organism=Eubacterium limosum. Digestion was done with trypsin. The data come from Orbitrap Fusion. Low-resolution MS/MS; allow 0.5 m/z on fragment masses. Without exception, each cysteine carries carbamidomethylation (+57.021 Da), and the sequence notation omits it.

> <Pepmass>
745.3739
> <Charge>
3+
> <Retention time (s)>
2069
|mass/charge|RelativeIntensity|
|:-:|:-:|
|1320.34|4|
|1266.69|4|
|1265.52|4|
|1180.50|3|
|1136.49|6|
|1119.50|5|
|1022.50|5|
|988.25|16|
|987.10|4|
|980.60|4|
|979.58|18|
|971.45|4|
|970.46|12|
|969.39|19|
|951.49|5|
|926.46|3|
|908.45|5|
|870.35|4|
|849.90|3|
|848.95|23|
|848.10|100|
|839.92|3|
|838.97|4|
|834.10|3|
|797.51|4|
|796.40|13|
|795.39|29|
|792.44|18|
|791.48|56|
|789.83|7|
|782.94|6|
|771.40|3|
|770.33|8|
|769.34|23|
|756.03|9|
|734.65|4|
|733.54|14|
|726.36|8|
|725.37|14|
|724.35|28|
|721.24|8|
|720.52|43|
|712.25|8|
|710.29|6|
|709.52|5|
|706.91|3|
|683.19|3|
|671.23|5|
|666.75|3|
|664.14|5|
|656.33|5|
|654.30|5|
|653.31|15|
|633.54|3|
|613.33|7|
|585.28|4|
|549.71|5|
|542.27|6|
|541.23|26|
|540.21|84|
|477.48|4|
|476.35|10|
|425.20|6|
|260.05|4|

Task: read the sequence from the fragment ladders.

Precursor m/z 745.3739 at 3+ works out to 2233.100 Da neutral mass.

Starting from water plus a proton (19.018), the y series reads from the C-terminus:
y? 425.20: +406.18 = unidentified residues
y? 540.21: +115.01 = D
y? 653.31: +113.10 = L/I
y? 724.35: +71.04 = A
y? 795.39: +71.04 = A
y? 908.45: +113.06 = L/I
y? 1022.50: +114.05 = N
y? 1136.49: +113.99 = N
y? 1265.52: +129.03 = E
From the last y ion to the intact peptide (MH+): 968.59 = unidentified residues

With a proton (1.007) as the starting point, the b ladder from the N-terminus reads:
b2 260.05: +259.04 = possibly C(+57.02) + V, or K/Q + M (order not shown)
b? 585.28: +325.23 = unidentified residues
b? 656.33: +71.05 = A
b? 769.34: +113.01 = L/I
b? 870.35: +101.01 = T
b? 969.39: +99.04 = V

Reading, N- to C-terminus: {259.04}{325.23}ALTVENNLAALD{406.18} (unresolved stretches are given as masses). Read L as L or I.

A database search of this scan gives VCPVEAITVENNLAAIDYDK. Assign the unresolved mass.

The gap of 259.04 is VC(cam), calculated 259.099.
The gap of 325.23 is PVE, calculated 325.164.
The gap of 406.18 is YDK, calculated 406.185.
The whole peptide comes to 2233.094 Da, against 2233.100 measured.

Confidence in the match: 0.99
Marked peaks:
  848.10 b16^2
  540.21 y4
  791.48 b15^2
  720.52 b13^2
  795.39 y7
  724.35 y6
  541.23 y4+i
  769.34 b7
  969.39 b9
  988.25 y18^2
  653.31 y5
  725.37 y6+i
  733.54 y13^2
  796.40 y7+i
  970.46 b9+i
  756.03 b14^2
  770.33 b7+i
  789.83 y14^2
  1136.49 y10
  425.20 y3
  951.49 b9-H2O
  549.71 b10^2
  656.33 b6
  654.30 y5+i
  1022.50 y9
  1119.50 y10-NH3
  908.45 y8
  870.35 b8
  1265.52 y11
  260.05 b2
  585.28 b5
  838.97 b16-H2O^2
  1266.69 y11+i
  987.10 b18^2
  633.54 y11^2